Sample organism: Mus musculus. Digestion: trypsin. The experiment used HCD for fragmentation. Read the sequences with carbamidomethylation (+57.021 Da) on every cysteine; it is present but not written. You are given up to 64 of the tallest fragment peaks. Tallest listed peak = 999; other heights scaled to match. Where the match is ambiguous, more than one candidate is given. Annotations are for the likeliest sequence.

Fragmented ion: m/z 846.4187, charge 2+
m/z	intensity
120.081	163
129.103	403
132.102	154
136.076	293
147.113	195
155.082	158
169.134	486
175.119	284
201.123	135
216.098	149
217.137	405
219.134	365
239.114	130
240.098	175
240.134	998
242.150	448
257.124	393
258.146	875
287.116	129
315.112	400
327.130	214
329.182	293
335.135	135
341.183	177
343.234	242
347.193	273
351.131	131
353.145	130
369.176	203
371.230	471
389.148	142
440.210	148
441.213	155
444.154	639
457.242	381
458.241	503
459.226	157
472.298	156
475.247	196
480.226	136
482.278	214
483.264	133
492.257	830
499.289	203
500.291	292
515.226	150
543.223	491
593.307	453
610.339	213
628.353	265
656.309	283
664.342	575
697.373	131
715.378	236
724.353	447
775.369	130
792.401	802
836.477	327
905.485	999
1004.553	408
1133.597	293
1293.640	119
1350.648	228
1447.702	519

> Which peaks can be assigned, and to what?
175.119: y1 +R, 492.257: y4 +PYG, 593.307: y5 +T, 664.342: y6 +A, 792.401: y7 +Q, 905.485: y8 +I, 1004.553: y9 +V, 1133.597: y10 +E, 1350.648: y12 +GC, 1447.702: y13 +P, 724.353: y13++, 775.369: y7-NH3, 217.137: a2, 315.112: int. PGC, 389.148: int. CEV, 444.154: int. PGCE, 543.223: int. PGCEV, 656.309: int. PGCEVI, 136.076: imm. Y

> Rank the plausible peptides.
LMPGCEVIQATPYGR, probability 0.99

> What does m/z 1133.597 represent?
The peak at m/z 1133.597 is y10: the last 10 residues (EVIQATPYGR), charge 1+.

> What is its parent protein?
DENN domain-containing protein 4C (Dennd4c, A6H8H2), residues 111 to 125.

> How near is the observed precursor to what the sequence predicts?
A theoretical m/z of 846.4158 puts the error at +3.4 ppm.

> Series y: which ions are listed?
y1, y4, y5, y6, y7, y8, y9, y10, y12 and y13.